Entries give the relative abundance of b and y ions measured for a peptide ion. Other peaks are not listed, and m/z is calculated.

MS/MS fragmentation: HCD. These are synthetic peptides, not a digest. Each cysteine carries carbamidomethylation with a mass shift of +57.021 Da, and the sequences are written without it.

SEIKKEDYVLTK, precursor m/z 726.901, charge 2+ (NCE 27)
(147.113 24) [y1]
(217.082 50) [b2]
(248.160 67) [y2]
(330.166 18) [b3]
(361.245 36) [y3]
(458.261 6) [b4]
(460.313 7) [y4]
(497.248 2) [b8++]
(498.274 5) [y8++]
(546.782 8) [b9++]
(562.322 47) [y9++]
(586.356 14) [b5]
(603.324 7) [b10++]
(618.864 100) [y10++]
(623.376 37) [y5]
(653.848 16) [b11++]
(683.385 7) [y11++]
(715.398 11) [b6]
(738.403 13) [y6]
(830.425 26) [b7]
(867.446 41) [y7]
(993.489 8) [b8]
(995.541 72) [y8]
(1092.557 29) [b9]
(1123.636 29) [y9]
(1205.641 37) [b10]
(1236.720 6) [y10]
(1306.689 11) [b11]

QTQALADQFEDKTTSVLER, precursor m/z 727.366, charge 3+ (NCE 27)
(175.119 3) [y1]
(230.114 13) [b2]
(304.162 2) [y2]
(358.172 3) [b3]
(417.246 5) [y3]
(429.209 3) [b4]
(467.272 3) [y8++]
(516.314 2) [y4]
(524.785 5) [y9++]
(589.307 2) [y10++]
(603.346 6) [y5]
(662.841 8) [y11++]
(704.394 10) [y6]
(726.870 17) [y12++]
(784.384 33) [y13++]
(805.441 13) [y7]
(819.902 100) [y14++]
(876.444 56) [y15++]
(911.963 52) [y16++]
(933.536 5) [y8]
(975.992 25) [y17++]
(1026.516 6) [y18++]
(1048.563 5) [y9]
(1177.606 5) [y10]
(1324.674 2) [y11]

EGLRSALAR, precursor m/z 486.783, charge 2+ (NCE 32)
(175.119 42) [y1]
(187.071 4) [b2]
(246.156 8) [y2]
(337.209 2) [y6++]
(359.240 6) [y3]
(364.208 1) [b7++]
(393.751 2) [y7++]
(422.262 100) [y8++]
(430.277 10) [y4]
(456.257 6) [b4]
(517.309 37) [y5]
(543.289 1) [b5]
(614.326 8) [b6]
(727.410 19) [b7]
(798.447 27) [b8]

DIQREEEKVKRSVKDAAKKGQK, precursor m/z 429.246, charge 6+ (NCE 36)
(138.089 4) [y2++]
(147.113 100) [y1]
(229.118 22) [b2]
(230.648 19) [y4++]
(244.157 13) [y7+++]
(275.171 8) [y2]
(282.500 4) [y8+++]
(294.695 18) [y5++]
(330.214 25) [y6++]
(332.193 78) [y3]
(358.221 4) [y10+++]
(365.732 75) [y7++]
(423.246 20) [y8++]
(439.265 9) [y12+++]
(460.288 77) [y4]
(481.963 22) [y13+++]
(487.293 9) [y9++]
(514.986 44) [y14+++]
(533.293 10) [b13+++]
(557.684 15) [y15+++]
(588.383 19) [y5]
(614.334 8) [b15+++]
(659.420 9) [y6]